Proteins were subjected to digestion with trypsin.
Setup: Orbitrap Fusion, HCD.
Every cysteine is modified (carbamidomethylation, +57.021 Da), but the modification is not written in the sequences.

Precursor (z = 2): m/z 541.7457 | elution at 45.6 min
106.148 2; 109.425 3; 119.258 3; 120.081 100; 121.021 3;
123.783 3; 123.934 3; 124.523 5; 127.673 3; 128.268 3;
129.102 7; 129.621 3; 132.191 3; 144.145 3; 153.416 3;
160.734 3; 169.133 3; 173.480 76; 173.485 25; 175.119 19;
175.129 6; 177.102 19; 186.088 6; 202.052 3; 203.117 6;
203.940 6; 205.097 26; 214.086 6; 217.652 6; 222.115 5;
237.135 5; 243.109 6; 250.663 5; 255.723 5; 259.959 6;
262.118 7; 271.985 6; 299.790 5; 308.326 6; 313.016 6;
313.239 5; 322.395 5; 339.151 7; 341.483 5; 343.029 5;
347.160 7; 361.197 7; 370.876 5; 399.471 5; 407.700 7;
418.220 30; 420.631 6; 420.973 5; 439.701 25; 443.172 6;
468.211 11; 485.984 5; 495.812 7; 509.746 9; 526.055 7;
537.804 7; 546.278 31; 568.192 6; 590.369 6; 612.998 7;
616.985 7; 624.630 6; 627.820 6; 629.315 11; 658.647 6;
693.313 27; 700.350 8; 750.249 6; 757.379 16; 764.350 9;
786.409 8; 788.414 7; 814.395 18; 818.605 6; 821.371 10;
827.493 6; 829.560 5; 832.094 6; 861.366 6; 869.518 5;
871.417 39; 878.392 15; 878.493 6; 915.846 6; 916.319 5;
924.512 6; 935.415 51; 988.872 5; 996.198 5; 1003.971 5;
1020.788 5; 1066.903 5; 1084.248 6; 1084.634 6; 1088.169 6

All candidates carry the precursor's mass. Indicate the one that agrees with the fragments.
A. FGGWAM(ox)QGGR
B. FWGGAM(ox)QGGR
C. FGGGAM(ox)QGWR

C = FGGGAM(ox)QGWR. Count of matched b and y ions: 8 for A, 3 for B and 14 for C.

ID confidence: 0.99
Annotation: 120.08 (imm F) | 175.12 (y1) | 177.10 (a2) | 186.09 (int QG) | 205.10 (b2) | 243.11 (int GGGA) | 262.12 (b3) | 347.16 (y5^2+) | 361.20 (y2) | 407.70 (y8-CH4SO^2+) | 418.22 (y3) | 439.70 (y8^2+) | 468.21 (y9^2+) | 509.75 (precursor-CH4SO^2+) | 546.28 (y4) | 629.32 (y5-CH4SO) | 693.31 (y5) | 700.35 (y6-CH4SO) | 764.35 (y6) | 814.40 (y8-CH4SO) | 821.37 (y7) | 861.37 (y8-NH3) | 871.42 (y9-CH4SO) | 878.39 (y8) | 935.42 (y9)